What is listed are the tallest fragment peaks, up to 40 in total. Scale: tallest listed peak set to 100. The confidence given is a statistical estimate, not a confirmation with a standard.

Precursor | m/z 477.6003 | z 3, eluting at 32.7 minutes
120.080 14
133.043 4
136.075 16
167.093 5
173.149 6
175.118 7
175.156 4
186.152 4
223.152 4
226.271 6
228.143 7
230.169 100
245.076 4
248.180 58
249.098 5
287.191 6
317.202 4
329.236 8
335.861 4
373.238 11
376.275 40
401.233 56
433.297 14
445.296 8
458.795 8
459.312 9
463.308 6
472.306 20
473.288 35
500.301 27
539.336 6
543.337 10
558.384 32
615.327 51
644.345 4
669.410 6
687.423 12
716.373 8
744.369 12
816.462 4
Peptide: (tmt)-GNVDEELS(-h2o)K(tmt), fairly confident, 85%
PTMs: a TMT 6/10/11-plex tag on the N-terminus, dehydration on S8 and a TMT 6/10/11-plex tag on K9
Molecular formula: C56[13C]8H105N13[15N]2O21
Calculated monoisotopic mass: 1429.7819 Da
Precursor mass error: -1.9 ppm
Explained intensity: 62%
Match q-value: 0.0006
Source protein: Protein phosphatase inhibitor 2 (PPP1R2, P41236)
Taxon: Homo sapiens
Residues whose order the peaks leave open: none
Fragment annotation:
ion	m/z
y2++	223.15
tag ion	230.17
int DE	245.08
b1	287.19
a2	373.24
y1	376.28
b2	401.23
y2	445.30
a3	472.31
b3	500.30
y3	558.38
b4	615.33
y4-H2O	669.41
y4	687.42
a5	716.37
b5	744.37
y5	816.46

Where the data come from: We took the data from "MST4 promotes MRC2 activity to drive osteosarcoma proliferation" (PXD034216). The sample material stems from Homo sapiens. The sample: strain: SaOS-2; material: osteosarcoma cells; tmt mix: MST4 overexpression and empty vector control, three replicates each. The peptides result from digestion with trypsin. The fragmentation method was HCD, and the measurements were made on Orbitrap Fusion.